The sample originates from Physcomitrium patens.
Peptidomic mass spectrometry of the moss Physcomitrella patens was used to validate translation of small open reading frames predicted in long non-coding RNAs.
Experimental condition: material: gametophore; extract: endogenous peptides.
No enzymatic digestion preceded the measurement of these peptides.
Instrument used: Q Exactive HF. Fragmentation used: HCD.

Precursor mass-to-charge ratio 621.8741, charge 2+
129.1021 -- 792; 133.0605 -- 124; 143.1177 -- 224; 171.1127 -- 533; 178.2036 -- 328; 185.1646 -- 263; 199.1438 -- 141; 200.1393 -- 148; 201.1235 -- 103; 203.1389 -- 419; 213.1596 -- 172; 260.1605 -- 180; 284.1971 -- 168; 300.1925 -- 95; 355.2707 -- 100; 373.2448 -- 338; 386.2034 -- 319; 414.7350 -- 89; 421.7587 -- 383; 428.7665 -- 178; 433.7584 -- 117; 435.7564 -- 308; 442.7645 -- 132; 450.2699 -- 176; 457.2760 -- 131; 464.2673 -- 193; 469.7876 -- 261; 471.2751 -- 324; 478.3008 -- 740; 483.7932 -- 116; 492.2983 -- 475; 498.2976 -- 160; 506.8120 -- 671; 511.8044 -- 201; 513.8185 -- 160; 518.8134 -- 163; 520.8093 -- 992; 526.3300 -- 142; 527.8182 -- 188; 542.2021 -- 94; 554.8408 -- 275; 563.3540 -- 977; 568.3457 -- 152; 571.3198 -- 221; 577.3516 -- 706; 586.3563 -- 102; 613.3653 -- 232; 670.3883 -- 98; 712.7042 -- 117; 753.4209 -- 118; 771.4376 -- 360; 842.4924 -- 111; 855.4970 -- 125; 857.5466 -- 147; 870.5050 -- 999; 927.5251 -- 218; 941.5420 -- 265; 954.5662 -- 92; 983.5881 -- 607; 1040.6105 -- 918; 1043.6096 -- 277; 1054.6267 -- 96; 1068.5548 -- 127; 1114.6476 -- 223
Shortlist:
1. KAADGKTVVIGLA, high, 99%
Precursor error: -0.6 ppm | Bonds covered: 9 of 12 | From protein: Phosphoribulokinase (LOC112274401, A0A2K1IRY3) | Location: 70-82 | Order not shown by the fragments: A3-D4, G5-K6, T7-V8
Fragment matches:
870.5050  b9
520.8093  b11++
1040.6105  b11
577.3516  b12++
983.5881  b10
171.1127  internal-IG
492.2983  b10++
203.1389  y2
771.4376  b8
373.2448  y4
386.2034  b4
435.7564  b9++
1043.6096  y11
185.1646  internal-VI-CO
613.3653  prec-NH3++
143.1177  internal-IG-CO
1114.6476  y12
571.3198  b6
511.8044  b11-H2O++
260.1605  y3
213.1596  internal-VI
284.1971  internal-IGL
568.3457  b12-H2O++
200.1393  b2
857.5466  y9
199.1438  internal-VV
753.4209  b8-H2O
201.1235  internal-TV
300.1925  internal-TVV
954.5662  y10-H2O